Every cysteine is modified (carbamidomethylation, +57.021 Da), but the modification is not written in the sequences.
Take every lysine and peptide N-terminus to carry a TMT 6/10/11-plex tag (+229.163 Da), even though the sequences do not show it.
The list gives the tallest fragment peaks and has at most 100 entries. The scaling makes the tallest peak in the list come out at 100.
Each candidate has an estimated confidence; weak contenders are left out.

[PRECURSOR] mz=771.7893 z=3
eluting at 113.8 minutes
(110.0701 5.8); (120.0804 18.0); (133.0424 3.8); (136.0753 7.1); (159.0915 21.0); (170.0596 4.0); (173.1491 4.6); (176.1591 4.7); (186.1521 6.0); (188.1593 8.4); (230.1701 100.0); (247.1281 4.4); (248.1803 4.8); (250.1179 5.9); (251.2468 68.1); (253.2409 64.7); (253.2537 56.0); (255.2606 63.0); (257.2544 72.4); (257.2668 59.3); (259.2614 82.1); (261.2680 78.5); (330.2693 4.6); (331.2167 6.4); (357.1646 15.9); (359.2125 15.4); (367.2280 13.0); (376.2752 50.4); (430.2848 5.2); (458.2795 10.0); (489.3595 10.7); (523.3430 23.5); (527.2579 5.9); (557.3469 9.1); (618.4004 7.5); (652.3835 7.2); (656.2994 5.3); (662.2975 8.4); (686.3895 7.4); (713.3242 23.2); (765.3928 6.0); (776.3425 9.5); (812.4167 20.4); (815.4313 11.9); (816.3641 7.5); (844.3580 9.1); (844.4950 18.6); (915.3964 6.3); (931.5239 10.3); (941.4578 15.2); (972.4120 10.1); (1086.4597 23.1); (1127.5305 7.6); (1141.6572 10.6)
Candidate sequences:
  EVVEEKPLSPEELK | secure
Modifications: only the fixed ones | Chemical formula: C96[13C]12H180N19[15N]3O32 | Bonds covered: 11 of 13 | Source protein: SEL1 protein (MGAL_10B075634, A0A8B6CM89) | Protein positions: 686-699 | Species: Mytilus galloprovincialis | Stretches of unproven order: P7-L8, P10-E11
Annotated peaks: intact tag = 230.1701, y1 = 376.2752, y5 = 844.4950, b1 = 359.2125, b5 = 815.4313, y2 = 489.3595, y8 = 1141.6572, y6 = 931.5239, b2 = 458.2795, b3 = 557.3469, y3 = 618.4004, b4 = 686.3895, y13^3 = 652.3835, a1 = 331.2167, a2 = 430.2848

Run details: The sample comes from Mytilus galloprovincialis. Sample details: material: oocytes; multiplexed conditions: seawater control, DMSO 1.5 M, ethylene glycol 1.5 M, each cryoprotectant with flash freezing or monitored slow freezing; fraction: 3. Enzyme used for proteolysis: trypsin. Spectra were acquired on LTQ Orbitrap Elite.